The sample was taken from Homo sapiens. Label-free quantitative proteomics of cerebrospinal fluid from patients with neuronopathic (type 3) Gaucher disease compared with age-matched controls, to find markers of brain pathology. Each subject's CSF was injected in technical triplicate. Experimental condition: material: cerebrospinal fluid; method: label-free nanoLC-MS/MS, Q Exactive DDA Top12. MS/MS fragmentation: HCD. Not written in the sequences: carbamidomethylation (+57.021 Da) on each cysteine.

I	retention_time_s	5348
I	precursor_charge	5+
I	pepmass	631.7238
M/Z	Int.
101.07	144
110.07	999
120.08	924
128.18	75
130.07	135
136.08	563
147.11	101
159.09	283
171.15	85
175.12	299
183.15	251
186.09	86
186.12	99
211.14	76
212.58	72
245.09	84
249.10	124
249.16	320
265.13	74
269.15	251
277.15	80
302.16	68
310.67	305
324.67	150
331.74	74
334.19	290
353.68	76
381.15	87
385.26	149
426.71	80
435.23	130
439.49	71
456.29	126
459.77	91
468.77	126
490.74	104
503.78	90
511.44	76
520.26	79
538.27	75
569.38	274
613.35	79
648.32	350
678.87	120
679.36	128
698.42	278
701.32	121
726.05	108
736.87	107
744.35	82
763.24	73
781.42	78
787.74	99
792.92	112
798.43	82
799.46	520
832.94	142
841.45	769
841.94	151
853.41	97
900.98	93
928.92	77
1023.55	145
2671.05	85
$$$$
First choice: PVHWQFGQLDQHPIDGYLSHTELAPLR [99%]
PTMs: none; Molecular formula: C145H212N40O40; Theoretical neutral mass: 3153.5785 Da; Precursor mass error: +1.3 ppm; Intensity explained: 70%; Protein's organism: Homo sapiens; Observed mass: 3153.583 Da; Order taken from the database: P1-H3, F6-G7, L9-H12, I14-D15, G16-L18, P25-L26
Peak labels: 110.07 (immonium H) | 120.08 (immonium F) | 841.45 (y15 2+) | 136.08 (immonium Y) | 799.46 (y7) | 648.32 (b5) | 249.16 (int(YL-CO)) | 175.12 (y1) | 334.19 (b3) | 159.09 (immonium W) | 698.42 (y6) | 569.38 (y5) | 183.15 (int(PI-CO)) | 324.67 (b5 2+) | 385.26 (y3) | 1023.55 (y9) | 101.07 (immonium Q) | 832.94 (y15-NH3 2+) | 456.29 (y4) | 468.77 (y8 2+) | 678.87 (y12 2+) | 792.92 (y14 2+) | 490.74 (b8 2+) | 900.98 (y16-H2O 2+) | 459.77 (y8-H2O 2+) | 381.15 (int(DQH)) | 186.09 (int(GQ)) | 277.15 (int(YL)) | 426.71 (b7 2+) | 520.26 (b4) | 211.14 (int(PI))